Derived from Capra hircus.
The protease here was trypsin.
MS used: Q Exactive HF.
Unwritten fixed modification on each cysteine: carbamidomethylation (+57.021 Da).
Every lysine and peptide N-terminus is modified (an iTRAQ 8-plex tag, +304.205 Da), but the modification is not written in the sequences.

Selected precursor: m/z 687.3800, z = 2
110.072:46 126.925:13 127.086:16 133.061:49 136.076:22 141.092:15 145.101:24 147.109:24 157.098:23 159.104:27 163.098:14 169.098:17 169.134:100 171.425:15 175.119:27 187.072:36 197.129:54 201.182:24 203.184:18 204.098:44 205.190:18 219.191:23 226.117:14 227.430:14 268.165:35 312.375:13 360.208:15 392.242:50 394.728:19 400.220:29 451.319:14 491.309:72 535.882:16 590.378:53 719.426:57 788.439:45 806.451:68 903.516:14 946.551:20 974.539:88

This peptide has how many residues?
Peptide length = 11 residues.

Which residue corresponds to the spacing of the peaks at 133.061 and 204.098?
Gap 71.037: alanine (A), residue mass 71.037.

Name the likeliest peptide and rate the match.
SVVESPAPVAN
Assignment confidence: almost certain, 99%
Competing matches: none

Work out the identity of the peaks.
133.061 y1, 169.098 int(PA), 169.134 int(PV-CO), 187.072 y2-NH3, 197.129 int(PV), 204.098 y2, 268.165 int(APV), 392.242 b1, 400.220 y4, 491.309 b2, 590.378 b3, 719.426 b4, 788.439 b5-H2O, 806.451 b5, 903.516 b6, 946.551 a7, 974.539 b7

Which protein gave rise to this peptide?
Regulatory factor X5 (RFX5, A0A452FEG4), residues 308 to 318.

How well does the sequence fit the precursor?
Referenced to the computed m/z of 687.3825, the error is -3.7 ppm.

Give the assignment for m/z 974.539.
The peak at m/z 974.539 belongs to b7, i.e. the first 7 residues (SVVESPA), charge 1+.

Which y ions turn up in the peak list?
y1, y2 and y4.